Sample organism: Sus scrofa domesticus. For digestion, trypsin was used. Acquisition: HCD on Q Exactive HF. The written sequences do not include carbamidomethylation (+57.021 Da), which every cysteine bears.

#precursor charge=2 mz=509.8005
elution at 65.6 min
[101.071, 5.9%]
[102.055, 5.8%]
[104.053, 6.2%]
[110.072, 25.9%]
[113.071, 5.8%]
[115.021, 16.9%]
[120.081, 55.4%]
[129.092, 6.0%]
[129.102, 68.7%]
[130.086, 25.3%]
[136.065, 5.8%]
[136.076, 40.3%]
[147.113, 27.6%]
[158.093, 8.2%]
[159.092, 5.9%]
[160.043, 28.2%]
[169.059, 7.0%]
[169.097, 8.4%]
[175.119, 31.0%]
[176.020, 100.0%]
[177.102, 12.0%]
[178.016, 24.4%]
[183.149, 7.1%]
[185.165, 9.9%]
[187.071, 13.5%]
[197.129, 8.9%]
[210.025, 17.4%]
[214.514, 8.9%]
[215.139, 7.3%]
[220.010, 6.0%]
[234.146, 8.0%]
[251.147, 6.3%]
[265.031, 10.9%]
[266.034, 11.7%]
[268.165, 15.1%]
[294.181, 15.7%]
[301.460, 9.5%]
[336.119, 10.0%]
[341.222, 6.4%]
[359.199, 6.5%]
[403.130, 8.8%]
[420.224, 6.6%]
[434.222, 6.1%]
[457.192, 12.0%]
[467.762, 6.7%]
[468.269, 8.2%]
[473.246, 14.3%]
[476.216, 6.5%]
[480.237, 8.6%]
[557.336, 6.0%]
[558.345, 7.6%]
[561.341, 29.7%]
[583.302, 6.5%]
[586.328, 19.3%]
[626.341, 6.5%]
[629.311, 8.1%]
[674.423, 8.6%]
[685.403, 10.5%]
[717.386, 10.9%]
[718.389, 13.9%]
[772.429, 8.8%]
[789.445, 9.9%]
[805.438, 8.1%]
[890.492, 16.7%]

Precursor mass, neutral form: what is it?
It comes to 1017.586 Da, via (m/z − 1.00728) × 2.

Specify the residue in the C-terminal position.
K, that is, lysine.

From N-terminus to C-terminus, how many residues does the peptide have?
The peptide is 9 residues long.

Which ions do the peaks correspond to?
y(1)-H2O = 129.10 | F immonium = 120.08 | y(5) = 561.34 | y(1) = 147.11 | y(1)-NH3 = 130.09 | y(8) = 890.49 | y(2) = 294.18 | PAV internal = 268.17 | y(7) = 789.45 | y(7)-NH3 = 772.43 | y(6) = 674.42 | b(6) = 626.34

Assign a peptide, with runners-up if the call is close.
KTDIPAVFK - 99%
Apparently also in the isolation window: DGYVLSPNR (2+), giving y(1) = 175.12 | b(3) = 336.12 | y(4) = 473.25 | y(5) = 586.33 | y(6) = 685.40